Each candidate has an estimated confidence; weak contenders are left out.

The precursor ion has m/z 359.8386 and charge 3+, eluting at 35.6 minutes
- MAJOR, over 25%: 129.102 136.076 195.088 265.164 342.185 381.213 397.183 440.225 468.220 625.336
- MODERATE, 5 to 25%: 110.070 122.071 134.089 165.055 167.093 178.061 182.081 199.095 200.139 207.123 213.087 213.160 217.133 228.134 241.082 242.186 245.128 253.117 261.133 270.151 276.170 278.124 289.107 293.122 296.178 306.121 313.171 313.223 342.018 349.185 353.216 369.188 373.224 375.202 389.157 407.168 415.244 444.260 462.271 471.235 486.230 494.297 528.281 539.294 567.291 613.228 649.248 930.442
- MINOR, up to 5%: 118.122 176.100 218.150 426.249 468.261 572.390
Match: EEGHPFKAY 0.99
Modifications: none
Formula: C50H68N12O15
Precursor error: +1.2 ppm
Share of listed intensity explained: 18%
Cleavages seen: 5 of 8
From protein: Reticulon-3 (RTN3, O95197)
Protein's organism: Homo sapiens
Measured neutral mass: 1076.494 Da
Residues the ladder does not order: E1-H4
Fragment ions:
381.21	y3
136.08	Y immonium
625.34	y5
110.07	H immonium
182.08	y1
930.44	y8-18
313.17	y5^2
253.12	y2
241.08	b2-18
528.28	y4

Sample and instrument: The sample comes from Homo sapiens. Experimental condition: material: primary tumor tissue (sigmoid colon); clinical group: colon adenocarcinoma; extract: HLA class I peptides (W6/32 immunoprecipitation). No protease digestion was performed before the peptides were measured. For these measurements the instrument was Orbitrap Ascend.